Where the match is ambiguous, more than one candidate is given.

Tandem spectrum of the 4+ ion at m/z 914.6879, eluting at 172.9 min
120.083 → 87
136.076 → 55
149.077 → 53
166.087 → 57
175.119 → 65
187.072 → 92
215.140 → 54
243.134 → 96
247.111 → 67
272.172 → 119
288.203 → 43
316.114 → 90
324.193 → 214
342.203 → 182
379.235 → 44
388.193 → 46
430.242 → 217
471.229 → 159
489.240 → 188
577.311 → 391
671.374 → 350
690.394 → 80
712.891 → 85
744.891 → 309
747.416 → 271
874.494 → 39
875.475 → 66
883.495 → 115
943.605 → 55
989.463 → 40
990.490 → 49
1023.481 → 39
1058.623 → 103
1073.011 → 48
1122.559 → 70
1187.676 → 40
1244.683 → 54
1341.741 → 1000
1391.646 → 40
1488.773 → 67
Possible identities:
1) ANEFAEYVGK[Carboxymethyl]LGVGNDSHVVVYDGSDQGLFSAPR	unlikely
Fragment ions:
120.083 → 87 "F immonium"
136.076 → 55 "Y immonium"
149.077 → 53 "?"
166.087 → 57 "?"
175.119 → 65 "y1"
187.072 → 92 "?"
215.140 → 54 "?"
243.134 → 96 "?"
247.111 → 67 "?"
272.172 → 119 "y2"
288.203 → 43 "?"
316.114 → 90 "?"
324.193 → 214 "?"
342.203 → 182 "?"
379.235 → 44 "?"
388.193 → 46 "?"
430.242 → 217 "y4"
471.229 → 159 "?"
489.240 → 188 "?"
577.311 → 391 "y5"
671.374 → 350 "?"
690.394 → 80 "y6"
712.891 → 85 "?"
744.891 → 309 "?"
747.416 → 271 "y7"
874.494 → 39 "?"
875.475 → 66 "y8"
883.495 → 115 "?"
943.605 → 55 "?"
989.463 → 40 "b28^3+"
990.490 → 49 "?"
1023.481 → 39 "b19^2+"
1058.623 → 103 "?"
1073.011 → 48 "b20^2+"
1122.559 → 70 "b21^2+"
1187.676 → 40 "?"
1244.683 → 54 "?"
1341.741 → 1000 "?"
1391.646 → 40 "?"
1488.773 → 67 "?"

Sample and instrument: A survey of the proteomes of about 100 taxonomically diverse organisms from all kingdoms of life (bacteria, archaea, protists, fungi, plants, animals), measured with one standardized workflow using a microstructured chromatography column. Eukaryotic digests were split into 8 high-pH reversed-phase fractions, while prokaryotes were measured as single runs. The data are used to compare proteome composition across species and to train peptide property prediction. Sample conditions: organism: Gallus gallus; fraction: high-pH fraction 7. The digesting enzyme was trypsin. These are HCD spectra acquired on Q Exactive.